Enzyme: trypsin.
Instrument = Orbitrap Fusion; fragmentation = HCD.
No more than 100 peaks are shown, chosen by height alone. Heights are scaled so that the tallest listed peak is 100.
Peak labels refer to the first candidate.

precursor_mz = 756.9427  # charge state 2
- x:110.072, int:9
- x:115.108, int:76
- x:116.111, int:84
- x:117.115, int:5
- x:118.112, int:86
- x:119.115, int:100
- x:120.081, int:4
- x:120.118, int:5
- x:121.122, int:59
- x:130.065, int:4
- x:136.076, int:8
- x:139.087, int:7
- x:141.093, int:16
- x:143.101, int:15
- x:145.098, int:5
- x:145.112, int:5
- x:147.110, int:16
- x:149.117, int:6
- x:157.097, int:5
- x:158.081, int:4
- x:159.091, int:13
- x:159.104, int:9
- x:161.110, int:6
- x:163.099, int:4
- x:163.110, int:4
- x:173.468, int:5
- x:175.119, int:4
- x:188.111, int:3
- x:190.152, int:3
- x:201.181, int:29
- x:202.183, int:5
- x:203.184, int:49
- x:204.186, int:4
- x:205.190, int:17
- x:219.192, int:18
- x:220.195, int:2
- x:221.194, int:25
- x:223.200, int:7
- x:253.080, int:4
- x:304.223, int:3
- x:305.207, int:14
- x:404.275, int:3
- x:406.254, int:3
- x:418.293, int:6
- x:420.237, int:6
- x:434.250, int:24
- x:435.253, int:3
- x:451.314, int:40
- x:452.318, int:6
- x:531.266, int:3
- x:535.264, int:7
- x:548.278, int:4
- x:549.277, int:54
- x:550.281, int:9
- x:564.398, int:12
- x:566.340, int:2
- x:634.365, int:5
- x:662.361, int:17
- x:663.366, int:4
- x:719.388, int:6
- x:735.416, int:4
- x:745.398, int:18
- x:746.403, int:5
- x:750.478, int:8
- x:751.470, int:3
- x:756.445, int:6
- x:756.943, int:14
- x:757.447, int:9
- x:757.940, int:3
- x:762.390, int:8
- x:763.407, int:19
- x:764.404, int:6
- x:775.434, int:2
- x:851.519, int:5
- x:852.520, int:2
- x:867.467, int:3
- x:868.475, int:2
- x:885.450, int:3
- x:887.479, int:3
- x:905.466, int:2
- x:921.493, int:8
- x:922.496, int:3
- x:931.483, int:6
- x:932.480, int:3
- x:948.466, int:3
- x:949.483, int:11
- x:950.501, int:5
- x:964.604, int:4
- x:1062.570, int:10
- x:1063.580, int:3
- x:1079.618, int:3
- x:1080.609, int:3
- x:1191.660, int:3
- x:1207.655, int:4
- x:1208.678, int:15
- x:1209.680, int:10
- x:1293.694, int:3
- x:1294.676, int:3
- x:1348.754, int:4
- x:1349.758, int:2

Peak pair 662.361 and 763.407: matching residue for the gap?
Here the gap is 101.046, a match for threonine (T) with its residue mass of 101.048.

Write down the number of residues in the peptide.
7 residues.

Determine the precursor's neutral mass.
Taking the proton mass 1.00728 off the m/z and then multiplying by 2 gives 1511.871 Da.

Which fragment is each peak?
tag reporter = 115.108, tag reporter = 116.111, tag reporter = 117.115, tag reporter = 118.112, tag reporter = 119.115, tag reporter = 120.118, tag reporter = 121.122, immonium W = 159.091, tag ion = 305.207, a1 = 406.254, b1 = 434.250, b1 isotope = 435.253, y1 = 451.314, y1 isotope = 452.318, b2-H2O = 531.266, b2 = 549.277, b2 isotope = 550.281, y2 = 564.398, a3 = 634.365, b3 = 662.361, b3 isotope = 663.366, a4 = 735.416, b4-H2O = 745.398, b4-H2O isotope = 746.403, y3 = 750.478, parent^2+ = 756.943, parent^2+ isotope = 757.447, b4 = 763.407, b4 isotope = 764.404, y4 = 851.519, y4 isotope = 852.520, a5 = 921.493, a5 isotope = 922.496, b5-H2O = 931.483, b5-H2O isotope = 932.480, b5 = 949.483, y5 = 964.604, b6 = 1062.570, b6 isotope = 1063.580

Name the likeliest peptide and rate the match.
[iTRAQ8plex]-EDLTWLK[iTRAQ8plex]
Estimated confidence: near certain, 99%